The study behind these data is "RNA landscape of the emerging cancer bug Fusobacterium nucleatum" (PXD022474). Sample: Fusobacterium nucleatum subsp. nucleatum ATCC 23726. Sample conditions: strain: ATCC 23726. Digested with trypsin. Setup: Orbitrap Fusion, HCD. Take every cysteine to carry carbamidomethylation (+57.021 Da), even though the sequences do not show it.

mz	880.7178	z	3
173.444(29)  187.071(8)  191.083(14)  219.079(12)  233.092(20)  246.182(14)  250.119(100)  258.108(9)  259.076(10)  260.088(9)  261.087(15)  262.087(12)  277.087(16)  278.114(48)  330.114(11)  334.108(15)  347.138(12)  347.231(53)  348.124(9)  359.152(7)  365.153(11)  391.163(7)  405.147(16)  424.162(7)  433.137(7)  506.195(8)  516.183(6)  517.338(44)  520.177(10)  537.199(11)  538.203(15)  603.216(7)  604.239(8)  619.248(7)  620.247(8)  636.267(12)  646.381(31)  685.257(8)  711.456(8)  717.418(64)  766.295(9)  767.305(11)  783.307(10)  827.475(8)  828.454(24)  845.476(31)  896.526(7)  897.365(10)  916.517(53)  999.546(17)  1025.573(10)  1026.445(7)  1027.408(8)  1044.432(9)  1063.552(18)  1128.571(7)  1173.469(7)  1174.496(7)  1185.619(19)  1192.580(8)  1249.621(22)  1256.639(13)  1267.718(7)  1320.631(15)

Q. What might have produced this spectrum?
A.
1. NYSGDVM[Oxidation]NFEM[Oxidation]AGEMSQAEGITVK - 0.99

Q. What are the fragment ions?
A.
mz,ion
246.182,y2
347.231,y3
517.338,y5
646.381,y6
717.418,y7
845.476,y8
1063.552,y10
1192.580,y11
1249.621,y12
1320.631,y13
278.114,b2
365.153,b3
537.199,b5
636.267,b6
783.307,b7
1044.432,b9
1173.469,b10
827.475,y8-H2O
828.454,y8-NH3
261.087,b2-NH3
347.138,b3-H2O
348.124,b3-NH3
405.147,b4-NH3
520.177,b5-NH3
619.248,b6-NH3
1027.408,b9-NH3
250.119,a2
187.071,int. GE
219.079,int. M[Oxidation]A
258.108,int. AGE
259.076,int. EM[Oxidation]-H2O
260.088,int. SGD
262.087,int. M[Oxidation]N
277.087,int. EM[Oxidation]
391.163,int. NFE
538.203,int. M[Oxidation]NFE

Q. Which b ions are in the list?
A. b2, b3, b5, b6, b7, b9 and b10.